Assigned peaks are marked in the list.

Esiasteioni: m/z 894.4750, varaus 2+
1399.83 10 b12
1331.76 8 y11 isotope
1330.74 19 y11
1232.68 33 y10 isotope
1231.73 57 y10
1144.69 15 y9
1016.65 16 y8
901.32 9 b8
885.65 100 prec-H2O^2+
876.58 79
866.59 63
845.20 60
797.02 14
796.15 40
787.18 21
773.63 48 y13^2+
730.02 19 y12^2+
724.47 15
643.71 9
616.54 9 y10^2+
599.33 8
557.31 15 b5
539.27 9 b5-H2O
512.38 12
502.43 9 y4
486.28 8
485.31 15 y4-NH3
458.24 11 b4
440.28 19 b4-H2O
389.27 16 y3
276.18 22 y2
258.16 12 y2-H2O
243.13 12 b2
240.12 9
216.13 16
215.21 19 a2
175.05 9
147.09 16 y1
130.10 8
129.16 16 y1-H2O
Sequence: ELSQVSQEQKELLEK
Match probability: 0.99
PTMs: none
Elemental formula: C76H130N20O29
Calculated mass: 1786.9313 Da
Source protein: Cingulin-like protein 1 (Cgnl1, Q6AW69)
Protein's organism: Mus musculus
Order not shown by the fragments: E1-L2, Q9-E11

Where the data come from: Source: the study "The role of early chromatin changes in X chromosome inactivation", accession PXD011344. The sample originates from Mus musculus. The study examines the order of chromatin and transcription changes during X chromosome loss of activity, induced by doxycycline-driven Xist expression in female mouse embryonic stem cells. To find HDAC3 interaction partners, anti-FLAG immunoprecipitations from endogenously 3xFLAG-tagged HDAC3 cells were compared with untagged parental cells by label-free mass spectrometry, in five replicates each. Experimental condition: strain: TX1072 female embryonic stem cell line or derived clone; material: embryonic stem cell nuclear extract; extract: anti-FLAG immunoprecipitation, on-bead digest. For digestion, trypsin was used. Spectra were recorded on Orbitrap Fusion using HCD fragmentation. Fragment tolerance: 0.5 m/z.